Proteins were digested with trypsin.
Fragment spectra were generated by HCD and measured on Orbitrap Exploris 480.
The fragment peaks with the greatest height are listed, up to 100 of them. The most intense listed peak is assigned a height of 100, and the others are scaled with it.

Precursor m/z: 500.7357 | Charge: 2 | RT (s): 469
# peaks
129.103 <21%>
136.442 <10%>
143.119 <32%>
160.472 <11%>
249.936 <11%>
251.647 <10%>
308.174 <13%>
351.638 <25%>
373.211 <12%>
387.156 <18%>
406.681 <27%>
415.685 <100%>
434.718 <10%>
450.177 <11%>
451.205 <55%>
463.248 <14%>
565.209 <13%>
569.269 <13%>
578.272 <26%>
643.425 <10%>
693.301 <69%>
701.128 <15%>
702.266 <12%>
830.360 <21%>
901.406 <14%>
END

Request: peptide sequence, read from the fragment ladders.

Charge 2+ and m/z 500.7357 put the neutral mass of the precursor at 999.457 Da.

y ladder, starting at 19.018 for water plus a proton, read from the C-terminus:
y(n) 463.248: +444.230 = a stretch that the mass alone does not identify
y(n) 578.272: +115.024 = D
y(n) 693.301: +115.029 = D
y(n) 830.360: +137.059 = H
y(n) 901.406: +71.046 = A
Delta mass, final y ion to intact peptide (MH+): 99.06 = V

These singly charged ions give only part of the sequence: VAHDD<gap 444.230>.

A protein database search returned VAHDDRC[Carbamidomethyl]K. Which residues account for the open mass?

444.230: RC[Carbamidomethyl]K, 444.227 by calculation
The peptide's calculated mass is 999.456 Da.

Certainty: high
Identified fragments: y3 at 463.25 | y4 at 578.27 | y5 at 693.30 | y6 at 830.36 | y6++ at 415.69 | y7 at 901.41 | y7++ at 451.21 | b3 at 308.17 | y1-H2O at 129.10 | y6-H2O++ at 406.68 | a2 at 143.12